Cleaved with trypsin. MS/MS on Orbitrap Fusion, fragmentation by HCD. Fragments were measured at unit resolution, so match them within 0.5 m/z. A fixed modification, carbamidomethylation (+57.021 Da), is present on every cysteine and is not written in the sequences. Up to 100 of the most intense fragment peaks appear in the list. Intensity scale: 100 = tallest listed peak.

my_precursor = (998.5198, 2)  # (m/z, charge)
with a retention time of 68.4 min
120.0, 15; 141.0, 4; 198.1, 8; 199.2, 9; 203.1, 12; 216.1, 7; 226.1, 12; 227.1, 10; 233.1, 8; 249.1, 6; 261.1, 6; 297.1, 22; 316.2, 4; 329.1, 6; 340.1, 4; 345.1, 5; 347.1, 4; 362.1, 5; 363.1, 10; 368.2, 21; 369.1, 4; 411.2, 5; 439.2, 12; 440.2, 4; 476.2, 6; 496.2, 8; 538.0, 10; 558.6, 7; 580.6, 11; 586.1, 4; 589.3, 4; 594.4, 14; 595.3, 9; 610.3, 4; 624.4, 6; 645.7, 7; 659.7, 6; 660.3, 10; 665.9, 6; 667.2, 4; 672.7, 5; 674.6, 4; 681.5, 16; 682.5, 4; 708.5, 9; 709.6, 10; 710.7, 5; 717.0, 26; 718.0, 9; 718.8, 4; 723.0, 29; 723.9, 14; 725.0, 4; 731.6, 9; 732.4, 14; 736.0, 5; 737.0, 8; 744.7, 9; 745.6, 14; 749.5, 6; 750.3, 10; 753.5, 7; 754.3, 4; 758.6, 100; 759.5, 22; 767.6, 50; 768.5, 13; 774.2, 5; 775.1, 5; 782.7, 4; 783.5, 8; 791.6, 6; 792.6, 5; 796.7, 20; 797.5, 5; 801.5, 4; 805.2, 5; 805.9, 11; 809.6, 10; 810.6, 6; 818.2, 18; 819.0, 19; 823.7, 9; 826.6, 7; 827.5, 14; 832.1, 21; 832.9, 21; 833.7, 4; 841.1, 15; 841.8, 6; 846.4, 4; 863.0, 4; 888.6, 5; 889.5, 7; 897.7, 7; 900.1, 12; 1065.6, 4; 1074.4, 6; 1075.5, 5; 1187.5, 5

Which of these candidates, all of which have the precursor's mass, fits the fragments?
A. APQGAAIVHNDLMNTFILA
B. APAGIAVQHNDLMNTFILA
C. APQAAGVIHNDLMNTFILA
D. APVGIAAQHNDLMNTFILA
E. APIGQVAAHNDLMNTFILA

The answer is C. Matched b and y ions by option: 15 for A, 16 for B, 18 for C, 15 for D and 13 for E.

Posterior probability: 0.99
Peak annotations: 120.0 -> imm(F) | 141.0 -> a2 | 203.1 -> y2 | 297.1 -> b3 | 316.2 -> y3 | 340.1 -> a4 | 368.2 -> b4 | 369.1 -> b4 isotope | 411.2 -> a5 | 439.2 -> b5 | 440.2 -> b5 isotope | 496.2 -> b6 | 594.4 -> b12++ | 708.5 -> b8 | 717.0 -> b14++ | 758.6 -> b15-H2O++ | 767.6 -> b15++ | 809.6 -> y7 | 810.6 -> y7 isotope | 827.5 -> b9-H2O | 841.1 -> b16++ | 1074.4 -> b11 | 1075.5 -> b11 isotope | 1187.5 -> b12